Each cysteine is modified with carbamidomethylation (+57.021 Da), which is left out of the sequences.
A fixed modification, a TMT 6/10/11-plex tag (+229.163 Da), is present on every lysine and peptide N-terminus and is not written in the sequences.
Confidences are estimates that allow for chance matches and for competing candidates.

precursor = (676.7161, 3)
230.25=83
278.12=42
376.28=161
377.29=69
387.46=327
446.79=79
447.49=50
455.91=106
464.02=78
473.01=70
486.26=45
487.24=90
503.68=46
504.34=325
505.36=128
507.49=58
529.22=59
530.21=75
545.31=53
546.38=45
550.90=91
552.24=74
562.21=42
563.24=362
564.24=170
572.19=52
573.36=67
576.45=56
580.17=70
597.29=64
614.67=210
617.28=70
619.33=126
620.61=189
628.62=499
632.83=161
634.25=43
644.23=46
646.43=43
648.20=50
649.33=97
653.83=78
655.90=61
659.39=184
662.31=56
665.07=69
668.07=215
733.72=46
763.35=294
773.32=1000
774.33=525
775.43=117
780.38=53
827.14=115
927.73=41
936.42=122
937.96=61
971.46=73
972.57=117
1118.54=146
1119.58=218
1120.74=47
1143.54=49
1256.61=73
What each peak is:
ion	m/z
y1	376.28
y2	504.34
y3	619.33
y6++	455.91
y7++	529.22
b2	464.02
b3	563.24
b7	971.46
b8	1118.54
b12++	763.35
b13++	827.14
y2-NH3	487.24
b8-H2O++	550.90
y9++ or b9++	628.62
y4-NH3 or b4-NH3	659.39
b10-H2O++ or y10-H2O++	668.07
y5 or b5	773.32
y2 13C	505.36
b3 13C	564.24
Call: FSVLPPTFHPGDQK
Probability correct: 0.99
Next best: none
PTMs: only the fixed ones; Theoretical neutral mass: 2027.1246 Da; Explained intensity: 51%; Bonds covered: 7 of 13; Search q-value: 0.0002; Source protein: Receptor-type tyrosine-protein phosphatase S (PTPRS, Q13332); Residues: 1213-1226; Species: Homo sapiens; Residues whose order the peaks leave open: F1-S2, L4-T7, H9-G11

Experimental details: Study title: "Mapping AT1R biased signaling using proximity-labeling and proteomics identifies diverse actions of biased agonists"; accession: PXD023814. Organism of origin: Homo sapiens. Sample details: material: cells (streptavidin-enriched proximity-labeled proteins); genotype: doxycycline-inducible AT1R-APEX overexpression; extract: biotin-streptavidin enrichment; method: TMT multiplexed labeling, Orbitrap. Enzyme used for proteolysis: trypsin. Fragmentation technique: CID. The fragment scans are low resolution (about ±0.5 m/z).